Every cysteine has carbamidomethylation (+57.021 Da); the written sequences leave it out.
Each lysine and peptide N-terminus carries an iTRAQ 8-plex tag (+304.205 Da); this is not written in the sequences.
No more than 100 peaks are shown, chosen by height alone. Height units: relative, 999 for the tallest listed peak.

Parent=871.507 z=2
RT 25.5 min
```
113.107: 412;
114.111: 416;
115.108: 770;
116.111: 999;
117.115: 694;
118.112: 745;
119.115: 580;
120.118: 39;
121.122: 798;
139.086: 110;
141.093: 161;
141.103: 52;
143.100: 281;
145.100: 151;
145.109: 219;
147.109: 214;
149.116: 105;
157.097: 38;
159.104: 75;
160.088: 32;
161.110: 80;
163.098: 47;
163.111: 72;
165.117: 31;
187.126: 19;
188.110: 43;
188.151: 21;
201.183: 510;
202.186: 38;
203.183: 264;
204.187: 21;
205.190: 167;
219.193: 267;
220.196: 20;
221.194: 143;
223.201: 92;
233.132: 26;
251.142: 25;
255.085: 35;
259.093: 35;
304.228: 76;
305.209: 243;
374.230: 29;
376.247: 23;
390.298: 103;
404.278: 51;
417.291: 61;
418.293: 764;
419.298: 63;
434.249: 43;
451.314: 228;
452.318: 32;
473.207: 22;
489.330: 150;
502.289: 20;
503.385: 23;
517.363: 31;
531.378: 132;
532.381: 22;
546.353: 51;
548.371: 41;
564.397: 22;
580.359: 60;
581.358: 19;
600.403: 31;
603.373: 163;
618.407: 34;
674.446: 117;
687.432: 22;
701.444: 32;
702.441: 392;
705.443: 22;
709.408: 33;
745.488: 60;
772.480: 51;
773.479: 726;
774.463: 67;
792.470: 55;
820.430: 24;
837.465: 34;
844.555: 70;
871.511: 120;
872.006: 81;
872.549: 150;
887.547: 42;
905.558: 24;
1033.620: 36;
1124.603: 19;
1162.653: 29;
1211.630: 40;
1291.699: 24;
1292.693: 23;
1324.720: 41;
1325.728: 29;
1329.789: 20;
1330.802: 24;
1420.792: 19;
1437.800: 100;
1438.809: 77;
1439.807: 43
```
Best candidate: LLSSSIQEEK [near certain, 99%]
Molecular formula: C62[13C]14H132N18[15N]2O25
Source protein: SWIM-type domain-containing protein (MAE_03380, B0JMZ6)
Residues: 184-193
Organism: Microcystis aeruginosa
Observed mass: 1740.999 Da
Peak labels: 451.314 -> y1+ +K, 580.359 -> y2+ +E, 709.408 -> y3+ +E, 837.465 -> y4+ +Q, 1124.603 -> y7+ +SSI, 1211.630 -> y8+ +S, 1324.720 -> y9+ +L, 418.293 -> b1+ +L, 531.378 -> b2+ +L, 618.407 -> b3+ +S, 705.443 -> b4+ +S, 792.470 -> b5+ +S, 905.558 -> b6+ +I, 1033.620 -> b7+ +Q, 1162.653 -> b8+ +E, 1291.699 -> b9+ +E, 820.430 -> y4-NH3+, 600.403 -> b3-H2O+, 687.432 -> b4-H2O+, 774.463 -> b5-H2O+, 887.547 -> b6-H2O+, 390.298 -> a1+, 503.385 -> a2+, 871.511 -> precursor++, 305.209 -> intact tag, 113.107 -> reporter, 114.111 -> reporter, 115.108 -> reporter, 116.111 -> reporter, 117.115 -> reporter, 118.112 -> reporter, 119.115 -> reporter, 120.118 -> reporter, 121.122 -> reporter, 419.298 -> b1+ M+1, 452.318 -> y1+ M+1, 532.381 -> b2+ M+1, 581.358 -> y2+ M+1, 872.006 -> precursor++ M+1, 1292.693 -> b9+ M+1, 1325.728 -> y9+ M+1

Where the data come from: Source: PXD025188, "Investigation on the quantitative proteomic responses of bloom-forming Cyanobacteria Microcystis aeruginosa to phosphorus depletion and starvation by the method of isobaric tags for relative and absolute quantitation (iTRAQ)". In terms of species, the sample is from Microcystis aeruginosa. Sample conditions: strain: FACHB-905; material: cells; medium: BG-11 with varied phosphorus; time: 7 days; mixed conditions: phosphorus 5.4 mg/L (2 replicates), 0.054 mg/L (3 replicates), 0 mg/L (3 replicates); fraction: SCX fraction 6. The proteins underwent trypsin digestion. Spectra from Q Exactive HF, fragmentation method HCD.